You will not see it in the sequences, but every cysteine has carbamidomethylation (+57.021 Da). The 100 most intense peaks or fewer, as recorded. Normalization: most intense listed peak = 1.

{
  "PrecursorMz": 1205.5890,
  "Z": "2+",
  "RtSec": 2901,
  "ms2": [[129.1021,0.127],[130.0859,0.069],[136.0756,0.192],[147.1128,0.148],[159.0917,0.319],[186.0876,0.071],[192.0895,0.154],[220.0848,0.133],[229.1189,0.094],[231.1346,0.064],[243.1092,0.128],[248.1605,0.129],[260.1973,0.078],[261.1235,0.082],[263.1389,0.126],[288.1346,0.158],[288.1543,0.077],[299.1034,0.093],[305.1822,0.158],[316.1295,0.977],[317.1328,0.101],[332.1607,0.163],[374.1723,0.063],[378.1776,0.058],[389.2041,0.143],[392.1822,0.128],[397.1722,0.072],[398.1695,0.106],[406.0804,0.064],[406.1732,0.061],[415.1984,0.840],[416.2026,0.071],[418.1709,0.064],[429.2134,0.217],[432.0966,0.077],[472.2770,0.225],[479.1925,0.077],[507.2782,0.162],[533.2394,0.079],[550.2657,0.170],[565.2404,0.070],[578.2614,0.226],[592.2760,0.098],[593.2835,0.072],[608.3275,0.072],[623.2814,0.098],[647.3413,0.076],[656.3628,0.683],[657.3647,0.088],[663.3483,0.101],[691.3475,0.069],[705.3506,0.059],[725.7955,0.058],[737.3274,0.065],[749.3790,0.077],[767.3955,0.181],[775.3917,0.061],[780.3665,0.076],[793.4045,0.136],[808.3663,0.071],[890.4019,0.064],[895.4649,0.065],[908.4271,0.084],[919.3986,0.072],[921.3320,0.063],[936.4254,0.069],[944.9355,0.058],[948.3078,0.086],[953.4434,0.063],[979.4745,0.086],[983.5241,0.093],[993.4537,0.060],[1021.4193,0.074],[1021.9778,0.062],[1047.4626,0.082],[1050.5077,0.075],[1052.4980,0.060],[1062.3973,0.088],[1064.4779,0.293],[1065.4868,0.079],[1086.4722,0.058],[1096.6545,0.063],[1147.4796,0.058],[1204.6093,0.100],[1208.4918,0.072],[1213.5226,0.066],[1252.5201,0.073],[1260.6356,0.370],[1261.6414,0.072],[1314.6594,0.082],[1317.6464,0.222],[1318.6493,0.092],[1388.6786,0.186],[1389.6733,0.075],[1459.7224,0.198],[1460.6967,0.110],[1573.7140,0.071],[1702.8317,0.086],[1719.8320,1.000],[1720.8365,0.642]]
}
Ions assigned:
1719.8320,y16
316.1295,b2
415.1984,b3
656.3628,y6
1720.8365,y16 M+1
1260.6356,y11
159.0917,immonium W
578.2614,b4
472.2770,y4
1317.6464,y12
1459.7224,y14
136.0756,immonium Y
1388.6786,y13
767.3955,y7-17
550.2657,a4
332.1607,PYA internal
288.1346,a2
147.1128,y1
392.1822,EVY internal
129.1021,y1-18
263.1389,VY internal
317.1328,b2 M+1
663.3483,a5
623.2814,PYAAGY internal
229.1189,EV internal
983.5241,y9
1318.6493,y12 M+1
657.3647,y6 M+1
261.1235,PY internal
260.1973,y2
1389.6733,y13 M+1
397.1722,PSPD internal
1261.6414,y11 M+1
416.2026,b3 M+1
186.0876,NA internal
691.3475,b5
130.0859,y1-17
374.1723,EVY-18 internal
406.1732,AGYN internal
Peptide call: WEVYIPYAAGYNAQQPSPDIK
ID confidence: firm, 99%
Other candidates: none
Calculated mass: 2409.1641 Da
Matched intensity: 62%
Bond coverage: 13 of 20
Order taken from the database: W1-E2, P6-Y7, Y11-N12, A13-Q15, P16-S17, P18-D19

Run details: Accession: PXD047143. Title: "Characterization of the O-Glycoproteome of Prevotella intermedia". organism=Prevotella intermedia ATCC 25611 = DSM 20706. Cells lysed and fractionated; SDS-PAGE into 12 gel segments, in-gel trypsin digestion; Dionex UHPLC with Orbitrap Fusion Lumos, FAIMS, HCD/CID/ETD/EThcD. Sample details: strain: ATCC 25611. The digesting enzyme was trypsin. Data were collected on Orbitrap Fusion Lumos.